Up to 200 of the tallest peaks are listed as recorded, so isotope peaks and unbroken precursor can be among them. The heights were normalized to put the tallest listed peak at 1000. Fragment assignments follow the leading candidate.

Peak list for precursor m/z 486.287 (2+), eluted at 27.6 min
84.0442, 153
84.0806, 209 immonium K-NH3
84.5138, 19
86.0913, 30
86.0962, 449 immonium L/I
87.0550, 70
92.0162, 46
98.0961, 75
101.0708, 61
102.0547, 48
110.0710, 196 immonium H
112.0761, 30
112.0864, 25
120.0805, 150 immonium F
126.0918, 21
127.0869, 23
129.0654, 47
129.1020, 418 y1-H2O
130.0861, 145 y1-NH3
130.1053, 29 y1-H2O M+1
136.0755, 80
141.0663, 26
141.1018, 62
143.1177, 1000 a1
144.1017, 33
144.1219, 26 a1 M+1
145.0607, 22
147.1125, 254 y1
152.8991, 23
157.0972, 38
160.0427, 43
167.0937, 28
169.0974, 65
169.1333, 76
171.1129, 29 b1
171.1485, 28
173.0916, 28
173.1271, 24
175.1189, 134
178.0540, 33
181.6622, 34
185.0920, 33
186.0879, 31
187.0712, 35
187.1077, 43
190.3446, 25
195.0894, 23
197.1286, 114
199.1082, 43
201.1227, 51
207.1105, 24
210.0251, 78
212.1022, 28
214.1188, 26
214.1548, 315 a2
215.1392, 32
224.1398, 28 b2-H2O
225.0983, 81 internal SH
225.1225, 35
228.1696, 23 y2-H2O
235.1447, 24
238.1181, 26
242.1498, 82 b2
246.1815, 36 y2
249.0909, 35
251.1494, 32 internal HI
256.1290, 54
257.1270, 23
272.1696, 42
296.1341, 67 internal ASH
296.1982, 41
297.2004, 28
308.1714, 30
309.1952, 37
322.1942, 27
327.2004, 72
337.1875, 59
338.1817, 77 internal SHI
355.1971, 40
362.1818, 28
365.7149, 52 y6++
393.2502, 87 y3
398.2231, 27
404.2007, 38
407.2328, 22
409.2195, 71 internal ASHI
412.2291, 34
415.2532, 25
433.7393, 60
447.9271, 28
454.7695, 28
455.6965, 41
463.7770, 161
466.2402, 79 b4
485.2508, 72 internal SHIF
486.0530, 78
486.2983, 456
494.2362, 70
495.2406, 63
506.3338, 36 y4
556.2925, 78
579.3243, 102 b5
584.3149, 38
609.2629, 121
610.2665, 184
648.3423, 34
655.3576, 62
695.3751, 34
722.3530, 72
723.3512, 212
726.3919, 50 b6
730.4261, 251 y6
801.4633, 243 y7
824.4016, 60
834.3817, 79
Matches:
- [+57.0215]-LASHIFVK: good, 85%
Modifications: carbamidomethylation on the N-terminus; Molecular formula: C46H74N12O11; Calculated monoisotopic mass: 970.5600 Da; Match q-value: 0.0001; Protein: Tight junction protein 1 (Tjp1, P39447); Neutral mass: 970.559 Da

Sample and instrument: Sample origin: Mus musculus. Experimental condition: material: keratinocytes; genotype: Cre-inducible TurboID-MAP3K1 transgenic. The enzyme used for digestion was trypsin. Instrument: Orbitrap Eclipse, HCD.